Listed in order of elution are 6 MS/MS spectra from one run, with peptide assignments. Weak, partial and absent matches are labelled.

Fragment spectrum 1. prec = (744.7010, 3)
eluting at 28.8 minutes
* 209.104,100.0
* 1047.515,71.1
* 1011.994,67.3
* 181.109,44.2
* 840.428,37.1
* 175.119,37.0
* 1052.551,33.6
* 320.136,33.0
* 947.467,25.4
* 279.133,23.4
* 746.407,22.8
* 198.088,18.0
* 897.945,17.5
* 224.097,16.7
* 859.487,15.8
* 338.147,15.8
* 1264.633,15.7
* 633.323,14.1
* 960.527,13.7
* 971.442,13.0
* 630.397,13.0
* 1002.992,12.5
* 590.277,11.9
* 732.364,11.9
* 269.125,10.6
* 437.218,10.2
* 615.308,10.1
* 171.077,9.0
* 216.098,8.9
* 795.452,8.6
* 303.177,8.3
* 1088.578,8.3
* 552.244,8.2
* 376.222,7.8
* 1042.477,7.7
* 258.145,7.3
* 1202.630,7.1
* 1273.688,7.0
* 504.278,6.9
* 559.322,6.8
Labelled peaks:
b2	209.104
y20 2+	1047.515
y19 2+	1011.994
a2	181.109
y16 2+	840.428
y1	175.119
y10	1052.551
b3-H2O	320.136
y18 2+	947.467
y17 2+	897.945
b3	338.147
y12	1264.633
y19-H2O 2+	1002.992
b11 2+	590.277
b4	437.218
y7	795.452
b5	552.244
y5	559.322
Best hit: HAEVDTSARPDAGEVHALAER with an M+1 precursor - 0.99
Modified residues: none

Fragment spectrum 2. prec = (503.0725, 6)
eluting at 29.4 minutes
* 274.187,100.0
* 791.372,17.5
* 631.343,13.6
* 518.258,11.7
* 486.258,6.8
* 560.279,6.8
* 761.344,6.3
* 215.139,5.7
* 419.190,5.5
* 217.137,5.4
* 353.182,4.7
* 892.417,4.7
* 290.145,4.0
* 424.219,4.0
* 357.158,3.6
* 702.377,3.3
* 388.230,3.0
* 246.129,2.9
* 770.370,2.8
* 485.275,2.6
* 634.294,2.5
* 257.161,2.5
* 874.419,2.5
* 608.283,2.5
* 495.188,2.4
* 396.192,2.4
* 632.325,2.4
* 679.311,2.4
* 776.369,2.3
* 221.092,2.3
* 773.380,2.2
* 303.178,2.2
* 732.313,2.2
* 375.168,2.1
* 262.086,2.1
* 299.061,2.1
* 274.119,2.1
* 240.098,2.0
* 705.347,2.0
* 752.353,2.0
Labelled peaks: none made
Best hit: no peptide assigned

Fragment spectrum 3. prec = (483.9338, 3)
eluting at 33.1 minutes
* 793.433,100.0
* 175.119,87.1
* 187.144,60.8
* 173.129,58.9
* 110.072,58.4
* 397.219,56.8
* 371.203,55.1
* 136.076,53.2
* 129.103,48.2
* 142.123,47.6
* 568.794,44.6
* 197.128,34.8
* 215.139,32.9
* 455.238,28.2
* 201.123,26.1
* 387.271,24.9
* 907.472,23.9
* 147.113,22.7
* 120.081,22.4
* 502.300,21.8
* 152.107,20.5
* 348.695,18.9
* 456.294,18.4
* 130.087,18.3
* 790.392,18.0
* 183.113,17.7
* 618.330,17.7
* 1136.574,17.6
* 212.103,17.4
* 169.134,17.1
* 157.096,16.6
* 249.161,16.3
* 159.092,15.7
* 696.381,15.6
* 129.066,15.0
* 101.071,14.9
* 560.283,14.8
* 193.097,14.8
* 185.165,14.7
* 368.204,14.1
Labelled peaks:
y6	793.433
y1	175.119
a2	187.144
int TV-CO	173.129
imm H	110.072
y6 2+	397.219
int VG-CO	129.103
y10 2+	568.794
b2-H2O	197.128
b2	215.139
int TV	201.123
y3	387.271
y7	907.472
y4	502.300
y5 2+	348.695
int TV-H2O	183.113
y11 2+	618.330
y10	1136.574
int NP	212.103
int VG	157.096
y5	696.381
int GA	129.066
int GA-CO	101.071
y10-NH3 2+	560.283
Best hit: LTVGATNPH[Carbamidomethyl]DVLR - 0.75

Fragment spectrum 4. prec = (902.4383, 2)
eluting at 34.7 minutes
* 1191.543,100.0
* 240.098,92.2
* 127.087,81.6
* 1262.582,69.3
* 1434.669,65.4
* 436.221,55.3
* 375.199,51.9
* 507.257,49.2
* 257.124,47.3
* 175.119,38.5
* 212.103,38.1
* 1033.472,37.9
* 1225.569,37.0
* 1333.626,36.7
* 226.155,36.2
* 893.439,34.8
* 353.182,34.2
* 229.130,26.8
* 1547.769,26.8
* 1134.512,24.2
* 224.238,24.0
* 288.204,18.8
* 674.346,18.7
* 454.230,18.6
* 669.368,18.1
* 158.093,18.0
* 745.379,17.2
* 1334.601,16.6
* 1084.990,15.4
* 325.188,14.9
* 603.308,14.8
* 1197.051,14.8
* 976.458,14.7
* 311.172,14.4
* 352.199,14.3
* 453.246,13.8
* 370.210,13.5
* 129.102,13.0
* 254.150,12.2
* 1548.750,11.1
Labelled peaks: none made
Best hit: unassigned

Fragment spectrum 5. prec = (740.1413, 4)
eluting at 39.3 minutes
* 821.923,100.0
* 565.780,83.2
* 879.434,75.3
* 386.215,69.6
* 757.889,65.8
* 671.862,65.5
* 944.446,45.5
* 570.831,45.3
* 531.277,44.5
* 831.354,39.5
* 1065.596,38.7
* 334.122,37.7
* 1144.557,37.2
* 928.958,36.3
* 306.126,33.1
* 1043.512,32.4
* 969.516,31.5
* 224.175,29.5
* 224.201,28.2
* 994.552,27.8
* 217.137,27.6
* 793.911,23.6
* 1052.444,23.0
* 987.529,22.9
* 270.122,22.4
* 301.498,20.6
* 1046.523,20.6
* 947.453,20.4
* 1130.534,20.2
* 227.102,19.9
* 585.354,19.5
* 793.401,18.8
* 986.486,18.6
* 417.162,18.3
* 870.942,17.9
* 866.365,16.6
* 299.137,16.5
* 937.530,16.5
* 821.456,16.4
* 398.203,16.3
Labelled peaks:
y16 2+	821.923
y17 2+	879.434
y14 2+	757.889
y12 2+	671.862
y10 2+	570.831
y18 2+	928.958
b9-H2O	969.516
b9	987.529
y15 2+	793.401
Best hit: VVITKDETTIVDGAGDSDQVAGRVNQIR with an M+1 precursor - 0.90
Modified residues: none

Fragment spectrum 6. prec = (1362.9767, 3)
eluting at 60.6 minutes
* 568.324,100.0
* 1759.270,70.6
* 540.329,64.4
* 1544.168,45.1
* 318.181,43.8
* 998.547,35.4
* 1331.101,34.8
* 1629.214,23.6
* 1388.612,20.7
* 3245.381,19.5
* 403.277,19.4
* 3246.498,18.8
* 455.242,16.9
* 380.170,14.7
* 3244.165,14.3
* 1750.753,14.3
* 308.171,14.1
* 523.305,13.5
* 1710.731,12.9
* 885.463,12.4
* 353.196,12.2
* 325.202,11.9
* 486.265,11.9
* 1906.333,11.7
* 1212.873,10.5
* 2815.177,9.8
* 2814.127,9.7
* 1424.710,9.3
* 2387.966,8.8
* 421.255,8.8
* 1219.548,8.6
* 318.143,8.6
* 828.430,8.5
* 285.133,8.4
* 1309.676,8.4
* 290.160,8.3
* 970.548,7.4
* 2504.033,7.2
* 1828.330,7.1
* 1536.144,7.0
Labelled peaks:
b5	568.324
y30 2+	1759.270
a5	540.329
y26 2+	1544.168
b3	318.181
b9	998.547
y22 2+	1331.101
y28 2+	1629.214
y23 2+	1388.612
y30-NH3 2+	1750.753
int GIH	308.171
y29 2+	1710.731
b8	885.463
y4	486.265
b33 2+	1906.333
b13	1424.710
int IGIH	421.255
int PYG	318.143
b7	828.430
b12	1309.676
a9	970.548
Best hit: FIGIHPYGLPVDDSSTIFC[Carbamidomethyl]YPNYENPANTC[Carbamidomethyl]RPDVR with an M+2 precursor - 0.90
Modified residues: carbamidomethylation on C19 and carbamidomethylation on C30

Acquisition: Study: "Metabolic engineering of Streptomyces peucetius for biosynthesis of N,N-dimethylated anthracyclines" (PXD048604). This one is from Streptomyces peucetius subsp. caesius. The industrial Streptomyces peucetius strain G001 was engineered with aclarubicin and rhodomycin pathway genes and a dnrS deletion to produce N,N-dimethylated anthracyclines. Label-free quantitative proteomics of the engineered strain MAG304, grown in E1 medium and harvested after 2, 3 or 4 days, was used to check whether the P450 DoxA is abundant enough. Biomass lysed in SDS buffer, chloroform-methanol precipitation, RapiGest, DTT/iodoacetamide, trypsin digestion, StageTip C18 desalting; nanoLC (HSS T3 C18) on Q Exactive HF, positive DDA, MaxQuant LFQ. Enzyme used for proteolysis: trypsin. The instrument was Q Exactive HF, and the fragmentation method was HCD.